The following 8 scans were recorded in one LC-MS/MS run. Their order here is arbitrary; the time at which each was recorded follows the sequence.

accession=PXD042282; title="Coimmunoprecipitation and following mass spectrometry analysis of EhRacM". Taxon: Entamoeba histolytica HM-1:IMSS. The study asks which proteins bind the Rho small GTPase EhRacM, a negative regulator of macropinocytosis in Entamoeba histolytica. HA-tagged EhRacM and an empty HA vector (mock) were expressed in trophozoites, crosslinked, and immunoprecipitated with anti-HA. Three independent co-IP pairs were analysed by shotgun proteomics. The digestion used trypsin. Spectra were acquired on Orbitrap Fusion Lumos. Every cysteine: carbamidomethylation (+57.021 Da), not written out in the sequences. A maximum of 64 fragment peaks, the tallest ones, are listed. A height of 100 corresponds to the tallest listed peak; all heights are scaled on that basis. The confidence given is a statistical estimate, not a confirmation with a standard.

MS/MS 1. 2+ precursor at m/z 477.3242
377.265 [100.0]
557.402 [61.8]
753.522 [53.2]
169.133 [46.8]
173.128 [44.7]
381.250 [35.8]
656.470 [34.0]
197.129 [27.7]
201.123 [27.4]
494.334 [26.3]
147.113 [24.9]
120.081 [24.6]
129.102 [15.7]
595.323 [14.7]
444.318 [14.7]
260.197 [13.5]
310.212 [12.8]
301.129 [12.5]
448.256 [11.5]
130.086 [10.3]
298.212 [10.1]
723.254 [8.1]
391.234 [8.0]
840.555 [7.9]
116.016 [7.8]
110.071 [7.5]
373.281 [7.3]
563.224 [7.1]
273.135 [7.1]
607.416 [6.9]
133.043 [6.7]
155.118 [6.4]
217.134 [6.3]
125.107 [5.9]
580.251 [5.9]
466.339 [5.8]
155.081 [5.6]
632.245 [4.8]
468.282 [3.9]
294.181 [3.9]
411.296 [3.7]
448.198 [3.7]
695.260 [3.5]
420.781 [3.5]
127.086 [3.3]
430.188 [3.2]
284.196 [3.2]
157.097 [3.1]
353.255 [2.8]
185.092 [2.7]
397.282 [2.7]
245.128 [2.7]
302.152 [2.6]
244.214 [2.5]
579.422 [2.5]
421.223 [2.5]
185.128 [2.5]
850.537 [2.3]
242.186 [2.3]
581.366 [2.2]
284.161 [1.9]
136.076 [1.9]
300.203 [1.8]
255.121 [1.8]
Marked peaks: 129.10 y1-H2O, 130.09 y1-NH3, 147.11 y1, 157.10 SP-CO internal, 169.13 PV-CO internal, 173.13 a2, 185.09 SP internal, 185.13 LA internal, 197.13 PV internal, 201.12 b2, 242.19 y2-H2O, 260.20 y2, 284.16 SPV internal, 284.20 VLA internal, 298.21 LAI internal, 310.21 PVL internal, 373.28 y3, 377.27 y7^2+, 381.25 PVLA internal, 397.28 VLAI internal, 411.30 LAIL internal, 420.78 y8^2+, 444.32 y4, 494.33 PVLAI internal, 557.40 y5, 581.37 b6, 607.42 PVLAIL internal, 656.47 y6, 753.52 y7, 840.56 y8
Putative peptide: LSPVLAILK (almost certain, 99%)
Probably co-isolated: HYFDCIFGPFK (3+), giving 294.18 y2, 301.13 b2, 391.23 y3, 448.20 b3, 448.26 y4, 563.22 b4, 595.32 y5, 723.25 b5
RT (min): 73.2

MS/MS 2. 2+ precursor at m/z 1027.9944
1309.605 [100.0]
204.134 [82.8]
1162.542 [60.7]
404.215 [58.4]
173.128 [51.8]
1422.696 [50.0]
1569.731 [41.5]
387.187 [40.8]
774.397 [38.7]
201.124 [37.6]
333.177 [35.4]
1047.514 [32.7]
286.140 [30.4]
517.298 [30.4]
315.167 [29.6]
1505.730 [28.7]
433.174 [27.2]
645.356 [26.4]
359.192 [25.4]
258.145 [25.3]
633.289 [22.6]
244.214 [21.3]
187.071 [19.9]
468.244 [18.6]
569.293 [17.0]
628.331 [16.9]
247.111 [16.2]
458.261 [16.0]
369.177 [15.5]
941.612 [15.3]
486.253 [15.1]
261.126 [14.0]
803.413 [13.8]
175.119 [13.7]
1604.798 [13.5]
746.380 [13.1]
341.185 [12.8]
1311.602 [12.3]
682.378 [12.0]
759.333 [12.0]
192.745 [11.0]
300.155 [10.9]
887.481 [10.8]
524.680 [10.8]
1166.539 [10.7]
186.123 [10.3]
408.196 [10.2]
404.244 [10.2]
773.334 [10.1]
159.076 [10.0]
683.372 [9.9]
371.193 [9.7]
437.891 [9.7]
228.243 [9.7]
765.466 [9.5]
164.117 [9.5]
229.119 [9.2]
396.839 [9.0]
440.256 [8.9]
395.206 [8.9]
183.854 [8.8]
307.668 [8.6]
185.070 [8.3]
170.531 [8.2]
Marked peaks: 159.08 GE-CO internal, 173.13 a2, 186.12 y2-H2O, 187.07 GE internal, 201.12 b2, 204.13 y2, 229.12 EV internal, 247.11 VM(ox) internal, 258.15 b3, 261.13 M(ox)L internal, 286.14 GEV internal, 300.16 LGE internal, 315.17 y3-H2O, 333.18 y3, 359.19 a4, 369.18 b4-H2O, 371.19 IEQ internal, 387.19 b4, 404.22 y4, 408.20 M(ox)LF internal, 433.17 GEVM(ox) internal, 458.26 a5, 468.24 b5-H2O, 486.25 b5, 517.30 y5, 569.29 b6-CH4SO, 628.33 y6-NH3, 633.29 b6, 645.36 y6, 682.38 b7-CH4SO, 746.38 b7, 774.40 y7, 887.48 y8, 1047.51 y9, 1162.54 y10, 1309.61 y11, 1422.70 y12, 1505.73 y13-CH4SO, 1569.73 y13, 1604.80 y14-CH4SO
Putative peptide: SLGEVM(ox)LFDCIEQLAEGK (almost certain, 99%)
RT (min): 89.5

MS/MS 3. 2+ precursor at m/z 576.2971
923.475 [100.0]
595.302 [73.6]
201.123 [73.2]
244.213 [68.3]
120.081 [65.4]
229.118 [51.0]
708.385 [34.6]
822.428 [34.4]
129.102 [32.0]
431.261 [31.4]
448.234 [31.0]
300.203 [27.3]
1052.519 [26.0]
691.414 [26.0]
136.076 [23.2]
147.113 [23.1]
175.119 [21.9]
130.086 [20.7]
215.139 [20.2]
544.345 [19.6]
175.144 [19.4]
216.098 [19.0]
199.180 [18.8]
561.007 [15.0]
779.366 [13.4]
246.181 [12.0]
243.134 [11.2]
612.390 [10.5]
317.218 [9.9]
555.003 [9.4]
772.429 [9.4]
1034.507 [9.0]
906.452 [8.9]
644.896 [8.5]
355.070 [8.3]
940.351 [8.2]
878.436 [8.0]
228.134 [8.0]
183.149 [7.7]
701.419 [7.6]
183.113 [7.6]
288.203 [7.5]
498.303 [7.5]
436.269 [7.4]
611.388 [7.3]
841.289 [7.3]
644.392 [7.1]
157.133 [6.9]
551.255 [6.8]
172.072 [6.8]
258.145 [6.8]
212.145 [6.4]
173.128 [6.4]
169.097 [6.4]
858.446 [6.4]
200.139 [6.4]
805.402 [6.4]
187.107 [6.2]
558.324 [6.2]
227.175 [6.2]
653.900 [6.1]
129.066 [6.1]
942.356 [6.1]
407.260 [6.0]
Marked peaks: 120.08 imm F, 175.12 y1, 200.14 NL-CO internal, 201.12 a2, 216.10 TN internal, 228.13 NL internal, 229.12 b2, 288.20 y2, 448.23 y3, 595.30 y4, 708.39 y5, 805.40 y6-NH3, 822.43 y6, 906.45 y7-NH3, 923.48 y7, 1034.51 y8-H2O, 1052.52 y8
Putative peptide: VETNLFCLR (almost certain, 99%)
RT (min): 65.1

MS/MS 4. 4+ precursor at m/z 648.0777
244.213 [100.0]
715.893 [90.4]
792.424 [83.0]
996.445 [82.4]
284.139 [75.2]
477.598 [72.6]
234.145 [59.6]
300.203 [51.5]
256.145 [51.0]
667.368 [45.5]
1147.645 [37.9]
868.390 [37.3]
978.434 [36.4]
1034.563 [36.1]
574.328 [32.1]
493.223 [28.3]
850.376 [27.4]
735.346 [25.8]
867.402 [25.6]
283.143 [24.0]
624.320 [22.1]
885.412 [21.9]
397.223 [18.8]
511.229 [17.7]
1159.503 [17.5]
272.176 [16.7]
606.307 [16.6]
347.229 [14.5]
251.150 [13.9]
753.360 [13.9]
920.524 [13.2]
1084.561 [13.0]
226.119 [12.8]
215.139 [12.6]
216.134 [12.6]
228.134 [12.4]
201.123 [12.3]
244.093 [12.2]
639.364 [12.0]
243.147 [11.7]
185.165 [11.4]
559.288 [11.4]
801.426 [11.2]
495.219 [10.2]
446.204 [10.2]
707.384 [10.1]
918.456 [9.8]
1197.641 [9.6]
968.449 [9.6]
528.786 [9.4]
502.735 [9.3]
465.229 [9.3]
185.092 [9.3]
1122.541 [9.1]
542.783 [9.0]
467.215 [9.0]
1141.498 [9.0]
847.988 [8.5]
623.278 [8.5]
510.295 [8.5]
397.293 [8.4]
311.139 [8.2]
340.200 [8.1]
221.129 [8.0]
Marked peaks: 201.12 IS internal, 216.13 y2-H2O, 228.13 LN internal, 234.15 y2, 243.15 NK internal, 244.09 DQ internal, 251.15 LH internal, 256.15 PW-CO internal, 283.14 PNA internal, 284.14 PW internal, 340.20 NKP internal, 347.23 y3, 397.22 PWL internal, 446.20 PNAY internal, 477.60 y12^3+, 493.22 b4-H2O, 495.22 HLED internal, 510.30 y4, 511.23 b4, 559.29 PNAYI internal, 574.33 y10^2+, 606.31 b5-H2O, 624.32 b5, 639.36 PWLNK internal, 667.37 y11^2+, 707.38 y12-NH3^2+, 715.89 y12^2+, 735.35 b6-H2O, 753.36 b6, 792.42 y7, 850.38 b7-H2O, 868.39 b7, 920.52 y8, 968.45 a8, 978.43 b8-H2O, 996.45 b8, 1034.56 y9, 1141.50 b9-H2O, 1147.65 y10, 1159.50 b9
Putative peptide: EMLHLEDQYPWLNKPNAYISK (almost certain, 99%)
RT (min): 69.2

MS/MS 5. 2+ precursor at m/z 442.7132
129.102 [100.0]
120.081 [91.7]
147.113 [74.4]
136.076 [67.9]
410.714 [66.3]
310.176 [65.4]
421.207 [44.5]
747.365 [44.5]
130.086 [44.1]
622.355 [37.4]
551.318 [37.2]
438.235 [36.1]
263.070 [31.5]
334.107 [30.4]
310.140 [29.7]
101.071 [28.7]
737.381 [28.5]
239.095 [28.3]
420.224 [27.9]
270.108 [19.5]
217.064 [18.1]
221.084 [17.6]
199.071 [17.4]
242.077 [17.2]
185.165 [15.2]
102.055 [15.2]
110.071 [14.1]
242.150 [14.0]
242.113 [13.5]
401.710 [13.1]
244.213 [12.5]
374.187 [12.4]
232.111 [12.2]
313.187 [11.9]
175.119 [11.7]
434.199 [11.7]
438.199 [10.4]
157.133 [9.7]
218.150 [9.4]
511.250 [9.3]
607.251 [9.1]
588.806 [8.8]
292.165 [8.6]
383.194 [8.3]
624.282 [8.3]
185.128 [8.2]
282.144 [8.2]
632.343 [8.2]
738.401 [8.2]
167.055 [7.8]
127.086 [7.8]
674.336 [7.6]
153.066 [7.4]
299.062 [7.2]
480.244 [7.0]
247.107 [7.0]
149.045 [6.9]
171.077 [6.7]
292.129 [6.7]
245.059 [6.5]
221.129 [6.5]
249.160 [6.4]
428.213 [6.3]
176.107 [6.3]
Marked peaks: 101.07 imm Q, 129.10 y1-H2O, 130.09 y1-NH3, 136.08 imm Y, 147.11 y1, 199.07 b2-CH4SO, 245.06 b2-H2O, 263.07 b2, 270.11 b3-CH4SO, 292.17 y2-H2O, 310.18 y2, 313.19 AIQ internal, 334.11 b3, 383.19 b4-CH4SO, 410.71 precursor-CH4SO^2+, 420.22 y3-H2O, 421.21 y3-NH3, 428.21 DAIQ internal, 434.20 precursor-NH3^2+, 438.24 y3, 511.25 b5-CH4SO, 551.32 y4, 622.36 y5, 737.38 y6
Putative peptide: M(ox)DAIQYK (almost certain, 99%)
RT (min): 29.9

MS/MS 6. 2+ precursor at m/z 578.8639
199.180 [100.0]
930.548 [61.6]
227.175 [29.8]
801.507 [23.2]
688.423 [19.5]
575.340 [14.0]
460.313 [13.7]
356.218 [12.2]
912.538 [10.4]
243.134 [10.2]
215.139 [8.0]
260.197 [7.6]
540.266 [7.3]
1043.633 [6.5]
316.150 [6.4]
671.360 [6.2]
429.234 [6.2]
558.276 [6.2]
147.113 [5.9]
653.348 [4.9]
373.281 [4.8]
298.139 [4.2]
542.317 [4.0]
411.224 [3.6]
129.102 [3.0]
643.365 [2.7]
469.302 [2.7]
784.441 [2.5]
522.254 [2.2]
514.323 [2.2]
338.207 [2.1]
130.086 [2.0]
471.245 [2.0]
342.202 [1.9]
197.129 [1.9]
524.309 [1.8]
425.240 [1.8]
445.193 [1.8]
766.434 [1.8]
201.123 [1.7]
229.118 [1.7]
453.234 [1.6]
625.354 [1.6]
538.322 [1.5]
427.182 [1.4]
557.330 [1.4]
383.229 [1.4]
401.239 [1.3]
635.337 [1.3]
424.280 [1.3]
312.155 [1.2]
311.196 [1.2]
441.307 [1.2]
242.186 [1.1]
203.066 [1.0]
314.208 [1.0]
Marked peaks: 129.10 y1-H2O, 130.09 y1-NH3, 147.11 y1, 199.18 a2, 201.12 SL internal, 203.07 DS internal, 215.14 IE-CO internal, 227.18 b2, 229.12 LD internal, 242.19 y2-H2O, 243.13 IE internal, 260.20 y2, 298.14 LDS-H2O internal, 314.21 SLL internal, 316.15 LDS internal, 338.21 b3-H2O, 342.20 LLD internal, 356.22 b3, 373.28 y3, 429.23 LLDS internal, 441.31 a4, 460.31 y4, 469.30 b4, 471.25 ELLD internal, 557.33 y5-H2O, 575.34 y5, 688.42 y6, 766.43 b7-H2O, 784.44 b7, 801.51 y7, 912.54 y8-H2O, 930.55 y8, 1043.63 y9
Putative peptide: LIELLDSLLK (almost certain, 99%)
RT (min): 87.1

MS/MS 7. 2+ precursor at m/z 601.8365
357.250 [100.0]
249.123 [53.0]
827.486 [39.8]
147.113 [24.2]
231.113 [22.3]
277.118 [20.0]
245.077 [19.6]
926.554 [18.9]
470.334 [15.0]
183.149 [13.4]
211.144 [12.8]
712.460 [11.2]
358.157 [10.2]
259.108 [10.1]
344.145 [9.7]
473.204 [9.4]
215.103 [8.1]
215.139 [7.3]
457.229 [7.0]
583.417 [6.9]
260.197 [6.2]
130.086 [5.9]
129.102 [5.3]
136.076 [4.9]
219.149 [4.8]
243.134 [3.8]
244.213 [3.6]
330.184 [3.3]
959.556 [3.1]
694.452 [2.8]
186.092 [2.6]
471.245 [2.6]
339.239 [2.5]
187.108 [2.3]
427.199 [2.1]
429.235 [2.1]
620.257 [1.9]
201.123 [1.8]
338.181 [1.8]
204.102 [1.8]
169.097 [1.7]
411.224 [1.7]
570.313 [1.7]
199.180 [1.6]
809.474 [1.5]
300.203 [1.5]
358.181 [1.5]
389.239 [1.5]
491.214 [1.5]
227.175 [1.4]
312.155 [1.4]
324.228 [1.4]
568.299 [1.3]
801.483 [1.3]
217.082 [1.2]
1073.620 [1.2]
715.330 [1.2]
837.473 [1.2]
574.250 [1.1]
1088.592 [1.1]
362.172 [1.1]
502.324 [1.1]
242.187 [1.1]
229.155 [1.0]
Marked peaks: 129.10 y1-H2O, 130.09 y1-NH3, 147.11 y1, 183.15 IP-CO internal, 187.11 VD-CO internal, 199.18 II-CO internal, 211.14 IP internal, 215.10 VD internal, 215.14 EI-CO internal, 217.08 DE-CO internal, 227.18 II internal, 242.19 y2-H2O, 243.13 EI internal, 245.08 DE internal, 249.12 a2, 259.11 b2-H2O, 260.20 y2, 277.12 b2, 324.23 IIP internal, 339.24 y3-H2O, 344.15 VDE internal, 357.25 y3, 362.17 FVD internal, 457.23 VDEI internal, 470.33 y4, 471.25 DEII internal, 473.20 b4-H2O, 491.21 b4, 583.42 y5, 620.26 b5, 694.45 y6-H2O, 712.46 y6, 715.33 b6-H2O, 809.47 y7-H2O, 827.49 y7, 926.55 y8, 1073.62 y9
Putative peptide: EFVDEIIPIK (almost certain, 99%)
RT (min): 72.8

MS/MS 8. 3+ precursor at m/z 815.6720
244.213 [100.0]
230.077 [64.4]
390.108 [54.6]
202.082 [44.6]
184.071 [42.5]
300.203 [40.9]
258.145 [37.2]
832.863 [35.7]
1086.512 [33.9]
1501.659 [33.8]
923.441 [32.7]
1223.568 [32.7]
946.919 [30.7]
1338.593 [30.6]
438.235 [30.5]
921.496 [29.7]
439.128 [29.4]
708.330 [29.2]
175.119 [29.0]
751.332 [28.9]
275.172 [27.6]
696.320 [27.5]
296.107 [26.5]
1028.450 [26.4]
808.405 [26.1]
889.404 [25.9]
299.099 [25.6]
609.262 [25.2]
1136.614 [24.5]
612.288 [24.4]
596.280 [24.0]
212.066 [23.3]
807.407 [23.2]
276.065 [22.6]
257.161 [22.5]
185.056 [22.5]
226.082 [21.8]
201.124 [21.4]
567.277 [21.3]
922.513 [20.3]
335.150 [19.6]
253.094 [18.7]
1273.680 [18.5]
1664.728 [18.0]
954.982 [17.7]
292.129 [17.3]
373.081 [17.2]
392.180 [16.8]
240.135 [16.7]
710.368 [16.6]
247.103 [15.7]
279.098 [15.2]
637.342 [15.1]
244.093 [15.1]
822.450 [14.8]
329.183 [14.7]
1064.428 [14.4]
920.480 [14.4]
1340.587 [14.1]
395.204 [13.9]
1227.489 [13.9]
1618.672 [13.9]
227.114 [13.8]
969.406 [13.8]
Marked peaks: 202.08 a2, 212.07 b2-H2O, 230.08 b2, 253.09 DH internal, 257.16 y2-H2O, 258.15 y2-NH3, 275.17 y2, 276.07 DC internal, 279.10 YD internal, 292.13 YQ internal, 373.08 b3-NH3, 390.11 b3, 392.18 YDL internal, 438.24 y3, 439.13 DCY internal, 567.28 y4, 612.29 y9^2+, 696.32 y5, 751.33 y11^2+, 832.86 y12^2+, 889.40 y13^2+, 923.44 y7, 946.92 y14^2+, 1028.45 y15^2+, 1086.51 y8, 1223.57 y9, 1338.59 y10, 1501.66 y11, 1664.73 y12
Putative peptide: NDCYDLYYDHYNIEEYQK (almost certain, 99%)
RT (min): 62.3